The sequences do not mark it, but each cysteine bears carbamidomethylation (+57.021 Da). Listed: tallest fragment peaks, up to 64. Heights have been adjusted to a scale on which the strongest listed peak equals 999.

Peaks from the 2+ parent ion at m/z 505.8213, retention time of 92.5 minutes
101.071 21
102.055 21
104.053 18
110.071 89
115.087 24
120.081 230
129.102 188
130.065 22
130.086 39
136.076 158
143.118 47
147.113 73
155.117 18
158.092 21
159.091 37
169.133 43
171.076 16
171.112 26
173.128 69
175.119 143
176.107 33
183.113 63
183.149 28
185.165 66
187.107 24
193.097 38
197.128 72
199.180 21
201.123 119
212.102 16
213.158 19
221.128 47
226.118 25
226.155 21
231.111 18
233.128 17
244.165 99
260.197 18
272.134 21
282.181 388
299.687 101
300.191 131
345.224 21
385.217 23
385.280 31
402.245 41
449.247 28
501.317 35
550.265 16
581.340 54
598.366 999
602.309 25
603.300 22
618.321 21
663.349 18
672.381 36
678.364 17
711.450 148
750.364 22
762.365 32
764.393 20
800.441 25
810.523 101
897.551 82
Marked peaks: 158.092 -> y1-17; 169.133 -> int(PV-28); 173.128 -> a2; 175.119 -> y1; 183.113 -> b2-18; 185.165 -> int(VI-28); 187.107 -> int(SV); 197.128 -> int(PV); 201.123 -> b2; 213.158 -> int(VI); 272.134 -> y2-17; 282.181 -> b3-18; 299.687 -> y5^2; 300.191 -> b3; 385.217 -> y3-17; 402.245 -> y3; 501.317 -> y4; 581.340 -> y5-17; 598.366 -> y5; 711.450 -> y6; 810.523 -> y7; 897.551 -> y8
Peptide call: LSVIPVINR - confident, 99%
Modified residues: none | Bond coverage: 7 of 8 | Source protein: Aminopeptidase N (Anpep, P97449) | Protein's organism: Mus musculus | Termini: one end was not made by the enzyme

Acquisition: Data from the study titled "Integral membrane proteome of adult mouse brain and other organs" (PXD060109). Sample source (organism): Mus musculus. Experimental condition: genotype: wild type; material: intestine; extract: integral membrane fraction (carbonate-extracted); time: adult. The protease here was trypsin.